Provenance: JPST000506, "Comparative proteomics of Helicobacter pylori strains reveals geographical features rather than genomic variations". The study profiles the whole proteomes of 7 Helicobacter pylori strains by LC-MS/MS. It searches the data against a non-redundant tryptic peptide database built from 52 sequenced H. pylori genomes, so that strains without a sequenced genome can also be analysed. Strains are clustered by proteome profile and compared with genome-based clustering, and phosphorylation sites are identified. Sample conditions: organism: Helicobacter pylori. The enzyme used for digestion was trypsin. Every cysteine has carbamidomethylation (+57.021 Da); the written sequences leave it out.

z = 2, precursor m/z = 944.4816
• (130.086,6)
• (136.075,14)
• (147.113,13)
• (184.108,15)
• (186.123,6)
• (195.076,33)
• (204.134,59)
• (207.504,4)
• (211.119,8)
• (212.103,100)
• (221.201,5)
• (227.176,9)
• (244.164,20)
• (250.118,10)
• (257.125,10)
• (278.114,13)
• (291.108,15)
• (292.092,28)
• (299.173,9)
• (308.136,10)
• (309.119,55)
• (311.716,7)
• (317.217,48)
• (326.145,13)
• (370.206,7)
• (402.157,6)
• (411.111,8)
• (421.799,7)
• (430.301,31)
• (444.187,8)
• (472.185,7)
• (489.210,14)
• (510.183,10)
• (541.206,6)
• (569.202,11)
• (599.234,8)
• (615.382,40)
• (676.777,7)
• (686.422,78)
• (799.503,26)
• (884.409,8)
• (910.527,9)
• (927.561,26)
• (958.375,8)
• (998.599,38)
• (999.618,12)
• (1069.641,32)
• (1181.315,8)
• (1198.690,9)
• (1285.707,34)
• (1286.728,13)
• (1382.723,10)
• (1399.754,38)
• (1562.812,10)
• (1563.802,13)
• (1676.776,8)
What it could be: {"NPNYNSEAAQIAGQILGK": "toss-up, 50%", "NPNYNSEAAQLAGQILGK": "toss-up, 50%"}
Leucine and isoleucine cannot be told apart here.
Marked peaks, taking the likeliest candidate: {"147.113": "y1", "204.134": "y2", "317.217": "y3", "430.301": "y4", "615.382": "y6", "686.422": "y7", "799.503": "y8", "927.561": "y9", "998.599": "y10", "1069.641": "y11", "1198.690": "y12", "1285.707": "y13", "1399.754": "y14", "1562.812": "y15", "212.103": "b2", "326.145": "b3", "489.210": "b4", "130.086": "y1-NH3", "186.123": "y2-H2O", "910.527": "y9-NH3", "1382.723": "y14-NH3", "195.076": "b2-NH3", "308.136": "b3-H2O", "309.119": "b3-NH3", "472.185": "b4-NH3", "184.108": "a2", "227.176": "int(IL)", "250.118": "int(NY-CO)", "257.125": "int(AGQ)", "278.114": "int(NY)", "299.173": "int(GQI)", "370.206": "int(QIAG)", "136.075": "immonium Y"}